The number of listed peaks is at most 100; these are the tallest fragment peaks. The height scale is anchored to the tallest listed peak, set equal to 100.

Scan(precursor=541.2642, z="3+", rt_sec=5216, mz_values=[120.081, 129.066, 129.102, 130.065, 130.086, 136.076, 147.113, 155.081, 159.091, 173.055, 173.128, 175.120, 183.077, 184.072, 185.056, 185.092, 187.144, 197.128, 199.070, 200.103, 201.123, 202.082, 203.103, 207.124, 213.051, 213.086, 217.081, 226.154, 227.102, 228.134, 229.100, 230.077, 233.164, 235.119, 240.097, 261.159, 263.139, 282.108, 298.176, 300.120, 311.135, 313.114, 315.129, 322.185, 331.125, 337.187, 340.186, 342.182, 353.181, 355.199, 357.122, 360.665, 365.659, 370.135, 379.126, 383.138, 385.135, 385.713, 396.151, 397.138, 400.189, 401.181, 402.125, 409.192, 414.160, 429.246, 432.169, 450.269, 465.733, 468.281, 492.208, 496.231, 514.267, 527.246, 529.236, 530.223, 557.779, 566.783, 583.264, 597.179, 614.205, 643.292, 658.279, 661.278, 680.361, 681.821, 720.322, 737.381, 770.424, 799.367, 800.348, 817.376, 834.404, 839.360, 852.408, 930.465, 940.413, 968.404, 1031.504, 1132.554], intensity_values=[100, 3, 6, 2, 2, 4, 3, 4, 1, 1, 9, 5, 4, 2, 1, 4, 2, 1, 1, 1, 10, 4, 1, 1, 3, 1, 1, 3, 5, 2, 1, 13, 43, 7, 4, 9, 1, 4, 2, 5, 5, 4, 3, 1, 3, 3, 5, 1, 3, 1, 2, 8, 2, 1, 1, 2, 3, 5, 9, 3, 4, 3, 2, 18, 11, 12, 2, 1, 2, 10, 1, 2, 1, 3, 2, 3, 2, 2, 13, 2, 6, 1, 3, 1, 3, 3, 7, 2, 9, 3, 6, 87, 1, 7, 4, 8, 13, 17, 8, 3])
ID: FLNDTTLPHSC[Propionamide]FR, probable
Intensity explained: 59%
Bonds covered: 10 of 12
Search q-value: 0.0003
Protein match: Unconventional myosin-Ib (Myo1b, P46735)
Residues: 499-511
Taxon: Mus musculus
Order taken from the database: F1-L2, N3-D4
Peaks accounted for: immonium F 120.081, y1 175.120, internal-TT-18 185.092, internal-DT-18 199.070, internal-ND-28 202.082, internal-TT 203.103, internal-PH-28 207.124, internal-DT 217.081, internal-LN 228.134, internal-ND 230.077, a2 233.164, internal-PH 235.119, b2 261.159, internal-NDT-18 313.114, y2 322.185, internal-NDT 331.125, y5(2+) 360.665, y6-18(2+) 400.189, y6(2+) 409.192, internal-NDTT 432.169, y7(2+) 465.733, y3 496.231, y9-18(2+) 557.779, y9(2+) 566.783, y4 583.264, y5 720.322, y6-18 799.367, y6-17 800.348, y6 817.376, y7 930.465, y8 1031.504, y9 1132.554

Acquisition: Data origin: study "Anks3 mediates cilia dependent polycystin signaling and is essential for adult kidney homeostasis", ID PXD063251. The origin of the sample is Mus musculus. The sample: strain: Pkd1 flox/flox; Pax8rtTA; TetOCre; material: primary kidney cell culture; extract: anti-Anks3 immunoprecipitate, 75 kDa gel band. Digested with trypsin. Mass spectrometer: Q Exactive Plus.